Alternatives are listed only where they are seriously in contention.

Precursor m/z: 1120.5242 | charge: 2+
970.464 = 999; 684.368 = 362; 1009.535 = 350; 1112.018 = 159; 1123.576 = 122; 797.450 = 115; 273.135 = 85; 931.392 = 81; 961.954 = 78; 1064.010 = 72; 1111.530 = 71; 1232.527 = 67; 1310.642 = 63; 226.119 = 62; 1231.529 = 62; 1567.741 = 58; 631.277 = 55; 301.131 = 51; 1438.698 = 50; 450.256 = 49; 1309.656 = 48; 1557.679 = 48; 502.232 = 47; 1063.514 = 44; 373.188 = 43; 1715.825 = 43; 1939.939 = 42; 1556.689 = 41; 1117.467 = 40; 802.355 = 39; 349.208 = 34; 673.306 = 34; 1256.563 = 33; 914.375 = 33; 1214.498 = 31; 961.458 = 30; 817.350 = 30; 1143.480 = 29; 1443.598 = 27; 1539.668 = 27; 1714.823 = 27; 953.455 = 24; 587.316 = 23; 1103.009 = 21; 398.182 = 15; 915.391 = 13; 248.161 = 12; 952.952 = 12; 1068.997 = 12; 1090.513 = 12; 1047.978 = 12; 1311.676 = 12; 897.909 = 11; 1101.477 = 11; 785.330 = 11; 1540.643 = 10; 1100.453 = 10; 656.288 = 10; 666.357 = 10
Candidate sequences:
1. NWPQFEEWNPDLPHTTTK [very high, 99%]
Mods: none
Formula: C103H142N26O31
Calculated monoisotopic mass: 2239.0334 Da
Source protein: Protein kinase C and casein kinase substrate in neurons protein 1 (PACSIN1, Q9BY11)
Residues: 298-315
Protein's organism: Homo sapiens
Measured neutral mass: 2239.034 Da
Assigned peaks: 226.119 PQ internal, 248.161 y2, 273.135 a2, 301.131 b2, 349.208 y3, 373.188 PQF internal, 398.182 b3, 450.256 y4, 502.232 PQFE internal, 587.316 y5, 631.277 PQFEE internal, 656.288 b5-NH3, 666.357 y6-H2O, 673.306 b5, 684.368 y6, 785.330 b6-NH3, 797.450 y7, 802.355 b6, 817.350 PQFEEW internal, 914.375 b7-NH3, 931.392 b7, 961.458 y16-H2O^2, 961.954 y16-NH3^2, 970.464 y16^2, 1009.535 y9, 1063.514 y17^2, 1064.010 y17^2 iso1, 1100.453 b8-NH3, 1111.530 precursor-H2O^2, 1112.018 precursor-NH3^2, 1117.467 b8, 1123.576 y10, 1214.498 b9-NH3, 1231.529 b9, 1232.527 b9 iso1, 1309.656 y11, 1438.698 y12, 1443.598 b11, 1539.668 b12-NH3, 1556.689 b12, 1557.679 b12 iso1, 1567.741 y13, 1714.823 y14, 1715.825 y14 iso1, 1939.939 y16

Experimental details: The sample analysed here came from Homo sapiens. Fragmentation used: HCD.